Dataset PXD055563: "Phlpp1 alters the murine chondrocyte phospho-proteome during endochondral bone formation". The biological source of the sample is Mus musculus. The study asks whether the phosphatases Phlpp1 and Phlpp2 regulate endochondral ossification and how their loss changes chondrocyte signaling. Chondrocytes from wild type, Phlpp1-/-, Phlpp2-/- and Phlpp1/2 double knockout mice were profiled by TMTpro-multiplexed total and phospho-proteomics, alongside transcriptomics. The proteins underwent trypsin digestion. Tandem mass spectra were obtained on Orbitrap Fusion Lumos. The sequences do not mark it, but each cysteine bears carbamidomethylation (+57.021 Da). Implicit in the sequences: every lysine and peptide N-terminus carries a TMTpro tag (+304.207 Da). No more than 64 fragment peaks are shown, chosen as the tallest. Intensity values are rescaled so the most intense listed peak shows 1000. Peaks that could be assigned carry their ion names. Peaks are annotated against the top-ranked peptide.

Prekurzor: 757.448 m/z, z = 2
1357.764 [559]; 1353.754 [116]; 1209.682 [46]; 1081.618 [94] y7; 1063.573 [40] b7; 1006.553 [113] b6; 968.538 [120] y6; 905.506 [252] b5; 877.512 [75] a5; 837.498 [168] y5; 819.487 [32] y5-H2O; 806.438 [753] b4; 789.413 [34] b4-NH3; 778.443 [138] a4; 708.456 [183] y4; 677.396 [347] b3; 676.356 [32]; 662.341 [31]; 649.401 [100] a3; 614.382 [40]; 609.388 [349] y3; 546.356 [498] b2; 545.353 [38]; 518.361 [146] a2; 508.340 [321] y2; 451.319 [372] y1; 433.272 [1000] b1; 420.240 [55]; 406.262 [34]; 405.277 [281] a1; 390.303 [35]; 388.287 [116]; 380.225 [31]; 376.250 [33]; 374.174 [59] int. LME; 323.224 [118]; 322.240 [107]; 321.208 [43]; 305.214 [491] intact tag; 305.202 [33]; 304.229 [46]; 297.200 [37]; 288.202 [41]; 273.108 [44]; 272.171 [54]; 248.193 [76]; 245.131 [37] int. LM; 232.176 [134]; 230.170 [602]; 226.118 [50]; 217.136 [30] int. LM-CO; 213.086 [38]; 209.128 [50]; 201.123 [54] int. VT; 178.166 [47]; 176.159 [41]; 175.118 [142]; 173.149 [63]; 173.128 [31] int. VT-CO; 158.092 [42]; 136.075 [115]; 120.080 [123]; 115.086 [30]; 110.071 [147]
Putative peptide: QLMEVTGK, confident
Modifications: only the fixed ones
Protein's organism: Mus musculus
Neutral mass: 1512.881 Da
Residues whose order the peaks leave open: none